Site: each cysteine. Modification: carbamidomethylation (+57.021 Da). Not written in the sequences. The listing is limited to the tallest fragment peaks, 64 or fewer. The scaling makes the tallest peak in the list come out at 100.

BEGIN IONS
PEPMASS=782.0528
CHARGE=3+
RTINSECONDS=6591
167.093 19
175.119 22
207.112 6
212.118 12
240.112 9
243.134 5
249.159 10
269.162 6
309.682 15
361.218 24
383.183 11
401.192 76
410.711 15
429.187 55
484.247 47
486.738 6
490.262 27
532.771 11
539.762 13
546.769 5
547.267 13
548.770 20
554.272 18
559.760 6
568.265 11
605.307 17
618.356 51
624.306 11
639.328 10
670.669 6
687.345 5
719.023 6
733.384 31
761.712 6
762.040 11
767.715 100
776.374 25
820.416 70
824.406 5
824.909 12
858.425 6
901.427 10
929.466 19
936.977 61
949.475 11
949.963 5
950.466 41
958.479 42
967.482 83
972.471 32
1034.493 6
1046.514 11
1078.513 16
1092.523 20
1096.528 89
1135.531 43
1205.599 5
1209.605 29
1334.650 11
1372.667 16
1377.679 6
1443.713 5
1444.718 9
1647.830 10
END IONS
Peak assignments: 175.119 (y1 +R); 361.218 (y3 +SV); 490.262 (y4 +E); 618.356 (y5 +K); 309.682 (y5++); 733.384 (y6 +D); 820.416 (y7 +S); 410.711 (y7++); 967.482 (y8 +F); 484.247 (y8++); 1096.528 (y9 +E); 548.770 (y9++); 1209.605 (y10 +I); 605.307 (y10++); 1372.667 (y11 +Y); 1443.713 (y12 +A); 824.406 (y14++ +GF); 936.977 (y16++ +PK); 670.669 (y17+++ +H); 901.427 (b8); 972.471 (b9 +A); 486.738 (b9++); 1135.531 (b10 +Y); 568.265 (b10++); 949.475 (y8-H2O); 950.466 (y8-NH3); 1078.513 (y9-H2O); 539.762 (y9-H2O++); 559.760 (b10-NH3++); 776.374 (precursor-NH3+++); 243.134 (IE internal)
Putative peptide: (carb)-FSGHPKGFAYIEFSDKESVR
Confidence: almost certain, 99%
PTMs: carbamylation on the N-terminus; Chemical formula: C107H154N28O32; Explained intensity: 60%; Protein match: Polyadenylate-binding protein 2 (PABPN1, Q86U42); Location: 208-227; Organism: Homo sapiens; Neutral mass: 2343.137 Da

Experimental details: Species sampled: Homo sapiens. Digestion enzyme: trypsin. The experiment used HCD for fragmentation.